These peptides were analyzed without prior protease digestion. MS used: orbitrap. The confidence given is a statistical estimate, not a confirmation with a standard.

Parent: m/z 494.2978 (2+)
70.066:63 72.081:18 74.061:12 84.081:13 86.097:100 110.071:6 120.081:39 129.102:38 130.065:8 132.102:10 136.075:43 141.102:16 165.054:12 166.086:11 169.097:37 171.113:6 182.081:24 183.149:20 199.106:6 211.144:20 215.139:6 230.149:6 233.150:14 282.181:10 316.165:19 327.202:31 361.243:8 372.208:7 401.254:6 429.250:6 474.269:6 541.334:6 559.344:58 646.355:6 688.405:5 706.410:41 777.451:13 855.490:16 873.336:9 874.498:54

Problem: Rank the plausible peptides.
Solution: LPAFPTKTL
Match probability: 99%

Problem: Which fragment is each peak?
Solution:
  70.066 imm(P)
  74.061 imm(T)
  84.081 imm(K-NH3)
  86.097 imm(L/I)
  120.081 imm(F)
  132.102 y1
  141.102 int PA-CO
  169.097 int PA
  171.113 int PT-CO
  183.149 a2
  199.106 int PT
  211.144 b2
  215.139 y2-H2O
  230.149 int TK
  233.150 y2
  282.181 b3
  316.165 int PAF
  327.202 int PTK
  361.243 y3
  401.254 a4
  429.250 b4
  474.269 int FPTK
  541.334 y5-H2O
  559.344 y5
  688.405 y6-H2O
  706.410 y6
  777.451 y7
  874.498 y8

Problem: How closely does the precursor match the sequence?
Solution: Since the calculated m/z is 494.2973, the error works out to +1.0 ppm.

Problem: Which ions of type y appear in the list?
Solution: y1, y2, y3, y5, y6, y7 and y8.

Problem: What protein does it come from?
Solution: FERM domain-containing protein 4B (FRMD4B, Q9Y2L6), residues 205 to 213.